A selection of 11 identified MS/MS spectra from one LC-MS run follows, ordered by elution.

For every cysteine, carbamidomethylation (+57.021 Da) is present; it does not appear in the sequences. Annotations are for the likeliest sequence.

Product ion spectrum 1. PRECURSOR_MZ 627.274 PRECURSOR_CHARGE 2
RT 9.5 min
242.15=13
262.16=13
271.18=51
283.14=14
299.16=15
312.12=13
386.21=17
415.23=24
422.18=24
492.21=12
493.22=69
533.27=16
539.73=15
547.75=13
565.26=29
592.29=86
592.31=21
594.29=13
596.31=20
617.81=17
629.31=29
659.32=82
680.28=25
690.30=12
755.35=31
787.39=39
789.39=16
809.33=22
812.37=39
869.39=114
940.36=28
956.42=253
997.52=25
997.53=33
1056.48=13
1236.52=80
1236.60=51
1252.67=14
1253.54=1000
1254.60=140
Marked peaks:
precursor	1253.54
y4	565.26
y7	940.36
y5	680.28
y6	809.33
Top hit: KGQMEDMVCR
Conf.: 0.90
Molecular formula: C48H84N16O17S3; Organism: Akkermansia muciniphila
Apparently also in the isolation window: AAGVSGGYVACSR, 2+, precursor 627.80. Ions: y4 493.22, y5 592.29, y6 755.35, y7 812.37, y8 869.39, y9 956.42

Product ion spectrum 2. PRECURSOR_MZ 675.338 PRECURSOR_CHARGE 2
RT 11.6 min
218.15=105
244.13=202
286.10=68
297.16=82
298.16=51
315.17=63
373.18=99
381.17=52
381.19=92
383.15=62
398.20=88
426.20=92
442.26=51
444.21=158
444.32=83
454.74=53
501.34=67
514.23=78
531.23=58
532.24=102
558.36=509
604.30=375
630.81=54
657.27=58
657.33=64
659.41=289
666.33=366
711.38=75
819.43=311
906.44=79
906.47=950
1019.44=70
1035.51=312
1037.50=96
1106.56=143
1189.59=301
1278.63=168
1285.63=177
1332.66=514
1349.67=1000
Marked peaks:
precursor	1349.67
y9	906.47
y6	558.36
y12++	604.30
precursor-H2O++	666.33
y10	1035.51
y8	819.43
y12-H2O	1189.59
y7	659.41
b3	244.13
y13	1278.63
b5	444.21
y11	1106.56
y2	218.15
b5-H2O	426.20
y4	444.32
b4-H2O	297.16
b11	1019.44
y5	501.34
b4	315.17
y13-H2O++	630.81
Top hit: AATAESCTGGLIAK
Conf.: 0.99
Molecular formula: C55H96N16O21S; Organism: Akkermansia muciniphila

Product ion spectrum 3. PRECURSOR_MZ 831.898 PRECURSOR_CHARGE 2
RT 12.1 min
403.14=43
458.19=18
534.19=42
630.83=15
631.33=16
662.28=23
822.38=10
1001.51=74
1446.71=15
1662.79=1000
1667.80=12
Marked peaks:
precursor	1662.79
y9	1001.51
b4	403.14
b5	534.19
b6	662.28
y11++ isotope	631.33
y13	1446.71
y11++	630.83
Top hit: SEADMKPLTNAAVCR
Conf.: 0.90
Molecular formula: C67H115N21O24S2; Organism: Akkermansia muciniphila

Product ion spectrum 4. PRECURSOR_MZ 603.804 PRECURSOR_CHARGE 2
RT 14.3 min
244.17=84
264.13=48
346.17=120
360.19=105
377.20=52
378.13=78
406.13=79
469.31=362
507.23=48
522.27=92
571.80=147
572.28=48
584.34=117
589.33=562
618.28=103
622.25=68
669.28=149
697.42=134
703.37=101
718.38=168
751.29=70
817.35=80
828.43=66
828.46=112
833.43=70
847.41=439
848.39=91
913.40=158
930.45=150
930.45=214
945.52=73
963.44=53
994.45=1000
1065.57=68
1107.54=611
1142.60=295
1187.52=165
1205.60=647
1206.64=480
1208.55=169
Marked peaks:
y8	994.45
y9	1107.54
y5	589.33
y7	847.41
y8-CH4SO	930.45
y6	718.38
precursor-CH4SO++	571.80
b3	360.19
b5	618.28
y2	244.17
b8	963.44
Top hit: VLM(+15.99)EEPFTPK
Conf.: 0.99
Molecular formula: C55H87N11O17S; Organism: Akkermansia muciniphila
Apparently also in the isolation window: DDFMLDPPKK, 2+, precursor 603.30. Ions: b3 378.13, y4 469.31, y5 584.34, b5 622.25, y6 697.42, y7 828.46

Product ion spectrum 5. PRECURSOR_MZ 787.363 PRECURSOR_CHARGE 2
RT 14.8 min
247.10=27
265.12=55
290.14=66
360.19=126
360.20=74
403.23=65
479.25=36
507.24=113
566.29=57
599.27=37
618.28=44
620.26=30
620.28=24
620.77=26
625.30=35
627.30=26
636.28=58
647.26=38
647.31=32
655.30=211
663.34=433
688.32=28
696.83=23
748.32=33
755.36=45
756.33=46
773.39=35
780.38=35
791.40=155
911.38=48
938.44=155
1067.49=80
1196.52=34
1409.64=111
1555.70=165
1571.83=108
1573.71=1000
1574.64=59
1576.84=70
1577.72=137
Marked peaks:
precursor	1573.71
y5	663.34
y10++	655.30
y6	791.40
y7	938.44
b3-H2O	360.19
b4	507.24
y8	1067.49
y2	290.14
y3	403.23
b5	636.28
y4	566.29
b2	265.12
b7	911.38
precursor-CH4SO++	755.36
b5-H2O	618.28
a4	479.25
y6-H2O	773.39
y9	1196.52
y11-H2O++	696.83
Top hit: YTLEEM(+15.99)QPYLDR
Conf.: 0.99
Molecular formula: C69H104N16O24S; Organism: Akkermansia muciniphila

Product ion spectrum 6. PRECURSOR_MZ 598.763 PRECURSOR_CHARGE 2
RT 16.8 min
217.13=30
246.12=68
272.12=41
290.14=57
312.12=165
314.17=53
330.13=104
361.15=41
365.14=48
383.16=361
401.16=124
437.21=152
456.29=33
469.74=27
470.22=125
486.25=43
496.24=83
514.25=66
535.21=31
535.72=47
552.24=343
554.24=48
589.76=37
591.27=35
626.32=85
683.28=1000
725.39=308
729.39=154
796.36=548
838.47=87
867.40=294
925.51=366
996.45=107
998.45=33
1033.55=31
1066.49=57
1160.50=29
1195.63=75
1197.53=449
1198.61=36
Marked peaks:
y5	683.28
y6	796.36
b4-H2O	383.16
y4	552.24
y7	867.40
b3-H2O	312.12
y3	437.21
b4	401.16
y8	996.45
b3	330.13
b5-H2O	496.24
b5	514.25
y2	290.14
internal EAL	314.17
a5	486.25
internal AEA	272.12
precursor-H2O++	589.76
y4-NH3	535.21
Top hit: EAEALMDFDR
Conf.: 0.99
Molecular formula: C50H77N13O19S; Organism: Akkermansia muciniphila

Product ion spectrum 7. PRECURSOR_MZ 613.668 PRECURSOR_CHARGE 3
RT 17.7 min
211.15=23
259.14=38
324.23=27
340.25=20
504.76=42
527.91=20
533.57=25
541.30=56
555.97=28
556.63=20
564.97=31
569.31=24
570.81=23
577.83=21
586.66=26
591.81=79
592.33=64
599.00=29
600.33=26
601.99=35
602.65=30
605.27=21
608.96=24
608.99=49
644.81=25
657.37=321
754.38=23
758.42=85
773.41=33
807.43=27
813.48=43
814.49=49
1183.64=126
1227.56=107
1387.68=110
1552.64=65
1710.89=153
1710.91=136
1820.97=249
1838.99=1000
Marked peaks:
precursor	1838.99
y6	657.37
y15	1710.89
y12	1387.68
y7	758.42
b10++	591.81
b9++	541.30
b7	813.48
y9-H2O++	504.76
y2-NH3	259.14
b14-H2O++	773.41
internal PII	324.23
y14++	807.43
y11++	644.81
Top hit: KPIIVFDMHTPGNITR
Conf.: 0.90
Molecular formula: C83H135N23O22S; Organism: Akkermansia muciniphila

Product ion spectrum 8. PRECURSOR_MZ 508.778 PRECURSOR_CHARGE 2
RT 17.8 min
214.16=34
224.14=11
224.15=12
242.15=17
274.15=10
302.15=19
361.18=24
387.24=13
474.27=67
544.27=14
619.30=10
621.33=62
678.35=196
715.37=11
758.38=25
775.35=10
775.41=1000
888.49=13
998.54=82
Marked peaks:
y7	775.41
y6	678.35
y4	474.27
y5	621.33
a2	214.16
y7-NH3	758.38
y3	361.18
internal PGF	302.15
b2	242.15
internal PGFLE	544.27
y8	888.49
b2-H2O	224.14
Top hit: QLPGFLEGR
Conf.: 0.99
Molecular formula: C46H73N13O13; Organism: Akkermansia muciniphila

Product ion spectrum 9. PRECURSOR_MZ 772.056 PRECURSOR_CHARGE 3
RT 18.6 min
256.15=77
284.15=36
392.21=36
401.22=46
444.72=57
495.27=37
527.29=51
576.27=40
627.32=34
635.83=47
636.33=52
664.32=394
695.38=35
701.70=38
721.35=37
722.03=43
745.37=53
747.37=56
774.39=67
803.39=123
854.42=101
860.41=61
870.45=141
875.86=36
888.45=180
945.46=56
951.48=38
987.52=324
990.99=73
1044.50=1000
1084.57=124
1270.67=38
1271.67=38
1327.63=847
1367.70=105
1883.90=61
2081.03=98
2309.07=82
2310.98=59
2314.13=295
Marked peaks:
y12	1044.50
y14	1327.63
y14++	664.32
b9	987.52
b8	888.45
b8-H2O	870.45
b10	1084.57
y9	803.39
b12	1367.70
y10	860.41
b8++	444.72
b14-H2O++	747.37
b11++	635.83
b7++	401.22
b11	1270.67
b11 isotope	1271.67
b7-H2O++	392.21
b11-NH3++	627.32
Top hit: FRPAETVSVPWPSGGSGDAAGLR
Conf.: 0.90
Molecular formula: C102H156N30O32; Organism: Akkermansia muciniphila

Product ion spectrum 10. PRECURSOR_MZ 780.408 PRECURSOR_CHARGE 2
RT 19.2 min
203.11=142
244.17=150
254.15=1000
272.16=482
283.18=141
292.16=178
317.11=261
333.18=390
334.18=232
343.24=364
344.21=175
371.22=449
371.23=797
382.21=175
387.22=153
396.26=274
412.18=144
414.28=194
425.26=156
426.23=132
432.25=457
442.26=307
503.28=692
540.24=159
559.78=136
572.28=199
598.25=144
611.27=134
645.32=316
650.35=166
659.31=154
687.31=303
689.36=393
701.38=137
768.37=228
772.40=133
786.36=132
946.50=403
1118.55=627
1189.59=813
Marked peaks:
b3-H2O	254.15
y12	1189.59
b4	371.23
y5	503.28
y11	1118.55
b3	272.16
y4	432.25
y9	946.50
y6	689.36
y3	333.18
a4	343.24
b5	442.26
a3	244.17
y14++	701.38
y11++	559.78
Top hit: GTLVAGDGSIWAVGEK
Conf.: 0.99
Molecular formula: C69H110N18O23; Organism: Akkermansia muciniphila

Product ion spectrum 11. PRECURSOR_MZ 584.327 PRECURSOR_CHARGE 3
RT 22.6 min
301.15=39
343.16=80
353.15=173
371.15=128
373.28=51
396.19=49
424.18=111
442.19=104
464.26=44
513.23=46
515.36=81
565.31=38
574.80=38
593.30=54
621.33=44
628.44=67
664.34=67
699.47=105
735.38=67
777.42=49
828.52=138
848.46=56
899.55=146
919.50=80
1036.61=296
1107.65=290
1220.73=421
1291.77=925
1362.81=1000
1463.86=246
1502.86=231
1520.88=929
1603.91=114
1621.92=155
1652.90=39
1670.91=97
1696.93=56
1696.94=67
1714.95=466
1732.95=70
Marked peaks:
y14	1362.81
y16	1520.88
y13	1291.77
y12	1220.73
y10	1036.61
y11	1107.65
y15	1463.86
y16-H2O	1502.86
y17	1621.92
y9	899.55
y8	828.52
b4-H2O	371.15
y17-H2O	1603.91
y7	699.47
b5-H2O	442.19
y5	515.36
y6	628.44
y3	373.28
b6-H2O	513.23
internal GTAA	301.15
Top hit: ETGTAALAHAEALAALLK
Conf.: 0.99
Molecular formula: C77H131N21O25; Organism: Akkermansia muciniphila

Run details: Species sampled: Akkermansia muciniphila ATCC BAA-835. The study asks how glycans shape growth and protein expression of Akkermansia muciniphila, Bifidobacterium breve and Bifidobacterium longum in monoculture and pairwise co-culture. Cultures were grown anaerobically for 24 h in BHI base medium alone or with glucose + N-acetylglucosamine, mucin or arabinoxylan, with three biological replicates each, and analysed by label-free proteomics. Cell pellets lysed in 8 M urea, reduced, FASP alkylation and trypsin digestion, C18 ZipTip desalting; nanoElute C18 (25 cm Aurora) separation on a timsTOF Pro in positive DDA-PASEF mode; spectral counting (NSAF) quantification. Experimental condition: strain: ATCC BAA-835; treatment: monoculture; medium: BHI base medium; material: cell pellet; time: 24 h. The protease used was trypsin. Spectra from timsTOF Pro.